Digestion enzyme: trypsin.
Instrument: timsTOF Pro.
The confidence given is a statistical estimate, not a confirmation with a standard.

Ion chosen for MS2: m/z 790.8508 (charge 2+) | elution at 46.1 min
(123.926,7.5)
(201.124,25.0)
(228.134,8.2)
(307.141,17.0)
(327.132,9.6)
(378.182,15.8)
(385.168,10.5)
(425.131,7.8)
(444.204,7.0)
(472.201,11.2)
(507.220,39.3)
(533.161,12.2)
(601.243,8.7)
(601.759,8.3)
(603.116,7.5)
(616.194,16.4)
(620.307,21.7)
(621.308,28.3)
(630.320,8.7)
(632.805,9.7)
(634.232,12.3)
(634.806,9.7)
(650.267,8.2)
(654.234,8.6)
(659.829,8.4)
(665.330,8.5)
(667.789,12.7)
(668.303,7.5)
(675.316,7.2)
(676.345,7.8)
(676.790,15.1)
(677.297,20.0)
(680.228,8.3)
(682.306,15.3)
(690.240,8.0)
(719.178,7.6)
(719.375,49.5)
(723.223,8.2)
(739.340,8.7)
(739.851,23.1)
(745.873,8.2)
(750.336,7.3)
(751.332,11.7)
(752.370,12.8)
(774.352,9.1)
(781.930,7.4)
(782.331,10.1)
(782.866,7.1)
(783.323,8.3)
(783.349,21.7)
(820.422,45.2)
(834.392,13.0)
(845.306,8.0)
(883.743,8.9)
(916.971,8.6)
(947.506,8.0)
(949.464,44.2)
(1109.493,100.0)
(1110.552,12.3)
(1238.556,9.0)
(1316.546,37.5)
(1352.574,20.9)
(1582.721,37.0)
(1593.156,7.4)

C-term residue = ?
Lysine [K].

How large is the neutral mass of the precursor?
From (m/z − 1.00728) × 2 we get 1579.687 Da.

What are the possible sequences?
#1 DINEC(cam)ETVLEAC(cam)K (0.99)

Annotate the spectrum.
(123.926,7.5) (unknown)
(201.124,25.0) (a2)
(228.134,8.2) (int IN)
(307.141,17.0) (y2)
(327.132,9.6) (unknown)
(378.182,15.8) (y3)
(385.168,10.5) (unknown)
(425.131,7.8) (unknown)
(444.204,7.0) (a4)
(472.201,11.2) (b4)
(507.220,39.3) (y4)
(533.161,12.2) (int NEC(cam)E)
(601.243,8.7) (unknown)
(601.759,8.3) (unknown)
(603.116,7.5) (unknown)
(616.194,16.4) (unknown)
(620.307,21.7) (y5)
(621.308,28.3) (unknown)
(630.320,8.7) (unknown)
(632.805,9.7) (unknown)
(634.232,12.3) (unknown)
(634.806,9.7) (unknown)
(650.267,8.2) (unknown)
(654.234,8.6) (unknown)
(659.829,8.4) (unknown)
(665.330,8.5) (unknown)
(667.789,12.7) (y11-H2O 2+)
(668.303,7.5) (unknown)
(675.316,7.2) (unknown)
(676.345,7.8) (unknown)
(676.790,15.1) (y11 2+)
(677.297,20.0) (y11 2+ M+1)
(680.228,8.3) (unknown)
(682.306,15.3) (unknown)
(690.240,8.0) (unknown)
(719.178,7.6) (unknown)
(719.375,49.5) (y6)
(723.223,8.2) (unknown)
(739.340,8.7) (unknown)
(739.851,23.1) (unknown)
(745.873,8.2) (unknown)
(750.336,7.3) (unknown)
(751.332,11.7) (unknown)
(752.370,12.8) (unknown)
(774.352,9.1) (unknown)
(781.930,7.4) (unknown)
(782.331,10.1) (prec-NH3 2+)
(782.866,7.1) (unknown)
(783.323,8.3) (unknown)
(783.349,21.7) (unknown)
(820.422,45.2) (y7)
(834.392,13.0) (unknown)
(845.306,8.0) (b7-NH3)
(883.743,8.9) (unknown)
(916.971,8.6) (unknown)
(947.506,8.0) (unknown)
(949.464,44.2) (y8)
(1109.493,100.0) (y9)
(1110.552,12.3) (unknown)
(1238.556,9.0) (y10)
(1316.546,37.5) (unknown)
(1352.574,20.9) (y11)
(1582.721,37.0) (unknown)
(1593.156,7.4) (unknown)

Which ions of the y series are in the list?
y2, y3, y4, y5, y6, y7, y8, y9, y10 and y11.

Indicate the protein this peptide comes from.
EGF-containing fibulin-like extracellular matrix protein 2 (FBLN4, B5X4L6, Salmo salar), residues 47 to 59.